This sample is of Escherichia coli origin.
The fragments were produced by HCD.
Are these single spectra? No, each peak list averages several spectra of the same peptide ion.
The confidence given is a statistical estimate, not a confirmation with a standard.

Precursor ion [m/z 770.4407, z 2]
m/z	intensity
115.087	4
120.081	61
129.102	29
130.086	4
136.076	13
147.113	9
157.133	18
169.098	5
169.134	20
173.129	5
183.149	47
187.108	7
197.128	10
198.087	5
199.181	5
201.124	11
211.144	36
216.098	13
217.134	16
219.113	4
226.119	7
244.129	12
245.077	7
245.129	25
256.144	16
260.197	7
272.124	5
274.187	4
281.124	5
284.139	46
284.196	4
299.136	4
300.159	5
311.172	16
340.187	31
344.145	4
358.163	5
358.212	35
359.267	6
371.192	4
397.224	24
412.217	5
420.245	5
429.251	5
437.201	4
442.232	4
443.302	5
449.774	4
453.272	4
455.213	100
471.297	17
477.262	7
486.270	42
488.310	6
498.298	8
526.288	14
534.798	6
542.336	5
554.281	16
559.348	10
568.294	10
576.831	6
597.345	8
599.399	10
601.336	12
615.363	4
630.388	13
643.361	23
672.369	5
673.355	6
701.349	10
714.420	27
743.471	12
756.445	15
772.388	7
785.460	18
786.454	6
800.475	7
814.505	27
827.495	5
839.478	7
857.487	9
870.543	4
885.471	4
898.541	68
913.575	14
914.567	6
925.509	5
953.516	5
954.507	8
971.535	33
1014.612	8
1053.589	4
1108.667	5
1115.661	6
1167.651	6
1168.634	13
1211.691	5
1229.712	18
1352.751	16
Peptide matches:
1) NPVNTTVAIAAEVLK [90%]
Modified residues: none
Theoretical neutral mass: 1538.8668 Da
Intensity explained: 15%
Species: Escherichia coli
Stretches of unproven order: N1-V3
Interpreted peaks:
- y1-H2O+, 129.102
- y1-NH3+, 130.086
- y1+, 147.113
- y2+, 260.197
- b3+, 311.172
- y3+, 359.267
- y4+, 488.310
- y5+, 559.348
- y12++, 615.363
- y6+, 630.388
- y7+, 743.471
- y8+, 814.505
- y9+, 913.575
- y9+ 13C, 914.567
- y10+, 1014.612
- y11+, 1115.661
- y12-H2O+, 1211.691
- y12+, 1229.712